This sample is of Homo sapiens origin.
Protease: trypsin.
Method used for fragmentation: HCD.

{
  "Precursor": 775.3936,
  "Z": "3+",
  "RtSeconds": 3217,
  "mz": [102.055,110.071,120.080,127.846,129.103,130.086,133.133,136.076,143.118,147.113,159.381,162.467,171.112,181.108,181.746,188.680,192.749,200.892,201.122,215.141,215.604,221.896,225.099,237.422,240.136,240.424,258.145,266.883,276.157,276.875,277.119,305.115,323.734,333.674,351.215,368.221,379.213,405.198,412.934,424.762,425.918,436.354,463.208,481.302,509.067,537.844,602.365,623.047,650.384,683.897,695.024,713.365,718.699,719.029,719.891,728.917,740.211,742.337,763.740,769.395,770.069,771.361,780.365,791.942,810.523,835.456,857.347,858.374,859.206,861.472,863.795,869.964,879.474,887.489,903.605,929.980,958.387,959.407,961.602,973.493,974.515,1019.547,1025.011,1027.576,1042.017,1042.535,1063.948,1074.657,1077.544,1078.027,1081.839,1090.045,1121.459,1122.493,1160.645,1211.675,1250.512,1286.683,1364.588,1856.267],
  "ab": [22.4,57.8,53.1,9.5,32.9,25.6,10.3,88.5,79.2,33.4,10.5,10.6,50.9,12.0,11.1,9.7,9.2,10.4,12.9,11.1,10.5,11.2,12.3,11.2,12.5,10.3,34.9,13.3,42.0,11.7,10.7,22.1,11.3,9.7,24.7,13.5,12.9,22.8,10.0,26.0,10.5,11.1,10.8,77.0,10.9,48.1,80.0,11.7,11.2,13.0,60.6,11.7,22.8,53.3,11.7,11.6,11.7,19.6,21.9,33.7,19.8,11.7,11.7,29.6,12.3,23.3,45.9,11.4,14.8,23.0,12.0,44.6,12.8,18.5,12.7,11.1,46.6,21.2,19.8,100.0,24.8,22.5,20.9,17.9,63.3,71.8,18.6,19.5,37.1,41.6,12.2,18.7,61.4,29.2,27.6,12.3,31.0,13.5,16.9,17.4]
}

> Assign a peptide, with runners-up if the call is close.
GLAHSIRLLLEYTDSSYEEK (0.99)

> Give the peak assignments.
973.493  y16^2+
136.076  imm(Y)
602.365  b11^2+
143.118  a2
481.302  b9^2+
1042.017  y17^2+
1121.459  y9
695.024  y17^3+
110.071  imm(H)
719.029  y18^3+ isotope
171.112  b2
537.844  b10^2+
958.387  y8
857.347  y7
869.964  b16-H2O^2+
276.157  y2
1077.544  y18^2+
258.145  y2-H2O
769.395  parent-H2O^3+
147.113  y1
129.103  y1-H2O
1250.512  y10
791.942  b14^2+
424.762  b8^2+
130.086  y1-NH3
351.215  a4
835.456  b15^2+
405.198  y3
718.699  y18^3+
102.055  imm(E)
1025.011  b18^2+
961.602  b9
742.337  y6
1074.657  b10
368.221  b7^2+
683.897  b12^2+
379.213  b4
201.122  int. SI
225.099  int. HS
929.980  y15^2+